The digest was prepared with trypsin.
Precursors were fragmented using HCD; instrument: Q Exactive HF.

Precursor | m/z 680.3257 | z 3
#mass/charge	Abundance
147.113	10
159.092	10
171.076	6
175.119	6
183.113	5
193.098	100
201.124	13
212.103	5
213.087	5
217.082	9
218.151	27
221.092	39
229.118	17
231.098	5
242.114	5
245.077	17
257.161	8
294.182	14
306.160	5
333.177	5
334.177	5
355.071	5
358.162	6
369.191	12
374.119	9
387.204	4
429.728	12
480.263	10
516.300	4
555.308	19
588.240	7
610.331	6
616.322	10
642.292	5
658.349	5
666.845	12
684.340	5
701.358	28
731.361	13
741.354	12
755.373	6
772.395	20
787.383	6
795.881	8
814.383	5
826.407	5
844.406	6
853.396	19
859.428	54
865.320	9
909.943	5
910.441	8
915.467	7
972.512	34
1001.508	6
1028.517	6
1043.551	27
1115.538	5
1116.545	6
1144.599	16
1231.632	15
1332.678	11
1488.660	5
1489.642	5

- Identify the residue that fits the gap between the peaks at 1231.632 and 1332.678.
  The peaks are 101.046 apart, matching threonine (T) with residue mass 101.048.

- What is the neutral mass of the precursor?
  Subtract 1.00728 from the m/z and multiply the result by 3: 2037.955 Da.

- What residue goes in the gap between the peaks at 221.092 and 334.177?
  The gap amounts to 113.085; the matching residue is leucine or isoleucine (L/I) at residue mass 113.084.

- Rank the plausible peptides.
  - GYLDEETSTALSAPRDDAK, 99%

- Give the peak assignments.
  a(2) 193.098
y(8) 859.428
b(2) 221.092
y(9) 972.512
y(6) 701.358
y(2) 218.151
y(10) 1043.551
y(7) 772.395
y(16)++ 853.396
int LD 229.118
int DE 245.077
y(11) 1144.599
y(12) 1231.632
y(2)-NH3 201.124
y(14)++ 731.361
y(13)++ 666.845
int PRD 369.191
y(13) 1332.678
y(12)++ 616.322
y(1) 147.113
int DE-CO 217.082
int DEE 374.119
y(15)++ 795.881
y(17)++ isotope 910.441
b(15)-H2O++ 787.383
int LDE 358.162
y(7)-NH3 755.373
int ET 231.098
b(3) 334.177
y(17)++ 909.943
int ET-H2O 213.087
y(3) 333.177

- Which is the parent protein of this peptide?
  Plectin (A0A8D0NHE9), residues 3920 to 3938 (not unique: other genes encoding it, 27).

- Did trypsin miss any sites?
  The peptide has 1, after R15.

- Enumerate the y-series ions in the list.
  y1, y2, y3, y6, y7, y8, y9, y10, y11, y12, y13, y14, y15, y16 and y17.